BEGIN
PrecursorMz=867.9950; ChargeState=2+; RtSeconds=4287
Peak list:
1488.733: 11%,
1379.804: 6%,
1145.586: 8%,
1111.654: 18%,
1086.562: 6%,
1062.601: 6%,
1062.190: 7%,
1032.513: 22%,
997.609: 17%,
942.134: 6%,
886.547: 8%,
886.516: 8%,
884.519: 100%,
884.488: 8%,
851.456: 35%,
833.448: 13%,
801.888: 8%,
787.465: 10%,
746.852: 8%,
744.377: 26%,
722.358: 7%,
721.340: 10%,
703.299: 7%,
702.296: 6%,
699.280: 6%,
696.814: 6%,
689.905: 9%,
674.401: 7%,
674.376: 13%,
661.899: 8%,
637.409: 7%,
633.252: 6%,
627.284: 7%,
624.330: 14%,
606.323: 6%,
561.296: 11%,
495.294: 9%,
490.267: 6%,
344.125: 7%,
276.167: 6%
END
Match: EGGLGPLNIPLLADVTR
Estimated confidence: secure
Competing matches: none
Modifications: none
Chemical formula: C77H131N21O24
Precursor error: +4.5 ppm
Matched intensity: 55%
Bond coverage: 9 of 16
Taxon: Homo sapiens
Neutral mass: 1733.975 Da
Order not shown by the fragments: E1-L4, G5-L7, D14-V15, T16-R17
Identified fragments: 276.167 (y2), 490.267 (y4), 561.296 (y5), 606.323 (b7-18), 624.330 (b7), 674.376 (y6), 689.905 (y13^2), 721.340 (b8-17), 787.465 (y7), 833.448 (b9-18), 851.456 (b9), 884.519 (y8), 997.609 (y9), 1111.654 (y10)

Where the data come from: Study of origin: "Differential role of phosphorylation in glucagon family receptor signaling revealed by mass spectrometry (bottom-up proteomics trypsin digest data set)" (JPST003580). This sample is of Homo sapiens origin. Recorded for this sample: strain: FreeStyle 293-F; material: cells; treatment: biotinylated GCGR agonist; dose: 1 µM; time: 10 min. Cleavage enzyme: trypsin.